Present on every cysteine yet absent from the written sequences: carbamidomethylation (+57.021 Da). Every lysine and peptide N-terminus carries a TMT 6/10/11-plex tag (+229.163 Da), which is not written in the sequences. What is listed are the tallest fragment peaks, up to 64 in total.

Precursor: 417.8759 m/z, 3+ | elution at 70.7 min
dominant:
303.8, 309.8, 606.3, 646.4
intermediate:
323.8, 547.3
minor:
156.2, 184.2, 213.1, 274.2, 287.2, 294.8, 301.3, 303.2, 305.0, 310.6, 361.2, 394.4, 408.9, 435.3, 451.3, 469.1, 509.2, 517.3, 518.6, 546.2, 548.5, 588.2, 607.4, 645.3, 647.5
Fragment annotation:
156.2  y1 +H
509.2  y4 +DTH
606.3  y5 +P
303.8  y5++
361.2  b1 +M
547.3  b2 +W
646.4  b3 +V
323.8  b3++
294.8  y5-H2O++
607.4  y5 13C
647.5  b3 13C
Proposed peptide: MWVPDTHH (99%)
Mods: only the fixed ones | Bonds covered: 5 of 7 | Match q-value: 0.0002 | Organism: Paratrimastix pyriformis | Measured neutral mass: 1250.606 Da | Stretches of unproven order: D5-H7

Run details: The sample derives from Paratrimastix pyriformis. The sample: material: cells; tmt channels: differential centrifugation subcellular fractions (LOPIT). The sample was digested using trypsin. Instrument and fragmentation method: Orbitrap Fusion, CID. Fragments were measured at unit resolution, so match them within 0.5 m/z.